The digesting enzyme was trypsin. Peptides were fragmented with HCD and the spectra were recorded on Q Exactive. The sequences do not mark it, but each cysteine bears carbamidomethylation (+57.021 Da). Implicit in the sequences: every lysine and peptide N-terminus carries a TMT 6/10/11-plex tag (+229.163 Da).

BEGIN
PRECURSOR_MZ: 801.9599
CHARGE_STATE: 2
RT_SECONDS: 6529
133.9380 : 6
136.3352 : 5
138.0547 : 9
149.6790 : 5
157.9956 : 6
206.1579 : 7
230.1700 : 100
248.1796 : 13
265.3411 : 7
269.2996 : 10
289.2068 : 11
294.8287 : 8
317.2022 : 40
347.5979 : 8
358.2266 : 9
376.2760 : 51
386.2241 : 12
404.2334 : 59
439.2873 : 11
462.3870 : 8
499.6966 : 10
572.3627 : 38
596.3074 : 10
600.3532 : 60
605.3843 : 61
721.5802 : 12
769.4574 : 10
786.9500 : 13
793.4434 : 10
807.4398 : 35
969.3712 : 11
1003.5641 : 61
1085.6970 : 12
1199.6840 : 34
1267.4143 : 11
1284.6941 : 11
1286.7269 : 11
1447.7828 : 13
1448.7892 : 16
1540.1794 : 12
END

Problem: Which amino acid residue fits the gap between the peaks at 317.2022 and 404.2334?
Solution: It works out to 87.0312, which fits serine (S) (residue mass 87.0320).

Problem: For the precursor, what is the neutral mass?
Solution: Result 1601.905 Da; calc: (m/z − 1.00728) × 2.

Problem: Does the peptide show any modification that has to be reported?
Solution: No reportable modification.

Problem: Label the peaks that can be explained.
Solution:
- y1+, 376.2760
- y3+, 605.3843
- y5+, 807.4398
- y7+, 1003.5641
- y9+, 1199.6840
- y10+, 1286.7269
- b1+, 317.2022
- b2+, 404.2334
- b4+, 600.3532
- b2-H2O+, 386.2241
- a1+, 289.2068
- a4+, 572.3627
- prec-NH3++, 793.4434
- intact tag, 230.1700

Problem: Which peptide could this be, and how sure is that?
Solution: SSPVPVSDTQK
Estimated probability: 99%

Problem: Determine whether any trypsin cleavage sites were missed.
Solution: None were missed.

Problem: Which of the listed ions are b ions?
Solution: b1, b2 and b4.

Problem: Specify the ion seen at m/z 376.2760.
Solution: m/z 376.2760 corresponds to y1+, i.e. the last residue (K), charge 1+.

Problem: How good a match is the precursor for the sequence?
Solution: Theoretical m/z = 801.9588, thus error = +1.4 ppm.